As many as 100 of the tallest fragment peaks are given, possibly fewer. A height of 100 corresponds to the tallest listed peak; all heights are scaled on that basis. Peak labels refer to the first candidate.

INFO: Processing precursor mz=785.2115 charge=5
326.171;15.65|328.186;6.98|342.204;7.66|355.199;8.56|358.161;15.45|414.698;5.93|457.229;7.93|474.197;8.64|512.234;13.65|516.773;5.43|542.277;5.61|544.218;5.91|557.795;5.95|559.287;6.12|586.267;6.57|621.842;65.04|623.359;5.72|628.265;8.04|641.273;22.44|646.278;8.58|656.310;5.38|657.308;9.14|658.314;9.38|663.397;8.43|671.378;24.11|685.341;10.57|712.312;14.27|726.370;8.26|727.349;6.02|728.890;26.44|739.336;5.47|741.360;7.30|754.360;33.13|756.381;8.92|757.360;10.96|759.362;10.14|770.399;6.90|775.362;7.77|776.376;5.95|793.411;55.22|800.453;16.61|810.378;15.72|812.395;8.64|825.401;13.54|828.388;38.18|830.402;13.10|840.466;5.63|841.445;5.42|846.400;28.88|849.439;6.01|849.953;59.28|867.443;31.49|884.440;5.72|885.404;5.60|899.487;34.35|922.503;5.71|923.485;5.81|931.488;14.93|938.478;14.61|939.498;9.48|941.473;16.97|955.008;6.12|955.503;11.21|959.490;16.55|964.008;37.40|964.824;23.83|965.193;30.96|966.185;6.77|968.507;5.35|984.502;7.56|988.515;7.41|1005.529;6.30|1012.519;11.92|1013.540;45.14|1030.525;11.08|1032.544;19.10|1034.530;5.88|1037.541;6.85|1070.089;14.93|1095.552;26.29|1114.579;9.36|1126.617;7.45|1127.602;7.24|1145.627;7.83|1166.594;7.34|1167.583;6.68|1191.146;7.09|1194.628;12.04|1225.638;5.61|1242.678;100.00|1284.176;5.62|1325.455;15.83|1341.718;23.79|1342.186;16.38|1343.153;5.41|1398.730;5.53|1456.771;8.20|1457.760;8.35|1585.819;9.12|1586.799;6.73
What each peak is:
ion	m/z
y10	1242.68
y10^2+	621.84
y14^2+	849.95
y13^2+	793.41
y17^2+	1013.54
b8-18	828.39
y16^2+	964.01
y15^2+	899.49
b8	846.40
y12^2+	728.89
y11^2+	671.38
internal-PLDGEE	641.27
y8	1032.54
b9-18	941.47
y6	800.45
b9	959.49
internal-PLD	326.17
internal-LED	358.16
y7	931.49
y18^2+	1070.09
internal-PLDGE	512.23
b10-18	1012.52
y16-17^2+	955.50
b10	1030.53
b7-18	757.36
y13	1585.82
internal-TAWD	474.20
b4-18	355.20
y5	663.40
y12	1456.77
internal-VLED	457.23
y9	1145.63
b7	775.36
internal-IVE	342.20
y19^2+	1126.62
y26^3+	988.52
y9-18	1127.60
y20^2+	1191.15
internal-VEV	328.19
b5	559.29
y16-18^2+	955.01
y22^2+	1284.18
y10-17	1225.64
y8^2+	516.77
y14-17^2+	841.45
b6-18	656.31
Best hit: TVTAWDTAIAPLDGEELIVEVLEDVPLTMHNFVRK, 0.99
Precursor error: -0.6 ppm; Matched intensity: 61%; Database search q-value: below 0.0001; Organism: Mus musculus; Measured neutral mass: 3921.021 Da; Order not shown by the fragments: T1-W5, D6-T7, P11-D13, G14-E15, N31-K35

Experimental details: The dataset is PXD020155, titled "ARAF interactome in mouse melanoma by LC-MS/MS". Sample origin: Mus musculus. The sample: strain: NRAS-mutated mouse melanoma cells; material: cultured melanoma cells; medium: HAM F-12 with 10% fetal bovine serum; extract: anti-ARAF immunoprecipitation, on-bead tryptic digest. Proteins were proteolysed with trypsin. The measurements used Q Exactive HF-X as the mass spectrometer and HCD for fragmentation.